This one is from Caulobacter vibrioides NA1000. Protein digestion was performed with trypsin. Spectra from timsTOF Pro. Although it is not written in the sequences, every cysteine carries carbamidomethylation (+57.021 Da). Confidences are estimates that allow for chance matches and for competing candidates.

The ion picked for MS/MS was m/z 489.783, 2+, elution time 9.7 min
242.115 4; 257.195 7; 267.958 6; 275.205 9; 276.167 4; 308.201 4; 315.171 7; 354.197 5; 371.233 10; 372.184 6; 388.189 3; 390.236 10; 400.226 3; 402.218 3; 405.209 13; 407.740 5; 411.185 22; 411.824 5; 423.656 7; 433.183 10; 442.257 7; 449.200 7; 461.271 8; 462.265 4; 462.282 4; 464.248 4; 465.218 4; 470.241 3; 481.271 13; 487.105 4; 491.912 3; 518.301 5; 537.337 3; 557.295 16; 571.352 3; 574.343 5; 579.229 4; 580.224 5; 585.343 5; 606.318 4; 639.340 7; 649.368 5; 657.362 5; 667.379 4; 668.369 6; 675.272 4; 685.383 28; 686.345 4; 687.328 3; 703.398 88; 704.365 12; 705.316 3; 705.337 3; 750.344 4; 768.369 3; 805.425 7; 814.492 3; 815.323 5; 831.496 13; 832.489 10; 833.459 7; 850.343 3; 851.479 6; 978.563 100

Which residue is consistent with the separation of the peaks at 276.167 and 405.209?
Taking the difference yields 129.042, in agreement with glutamate (E), residue mass 129.043.

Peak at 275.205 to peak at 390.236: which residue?
Subtraction gives 115.031, which matches the residue mass of aspartate (D) (115.027).

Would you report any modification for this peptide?
No, none to report.

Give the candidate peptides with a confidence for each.
#1 FKELADKK | 0.99

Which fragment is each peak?
257.195: y2-H2O, 275.205: y2, 276.167: b2, 388.189: b3-NH3, 390.236: y3, 405.209: b3, 407.740: y7-NH3^2, 461.271: y4, 481.271: precursor-NH3^2, 518.301: b4, 685.383: y6-H2O, 686.345: b6-H2O, 687.328: b6-NH3, 703.398: y6, 704.365: b6, 831.496: y7, 978.563: precursor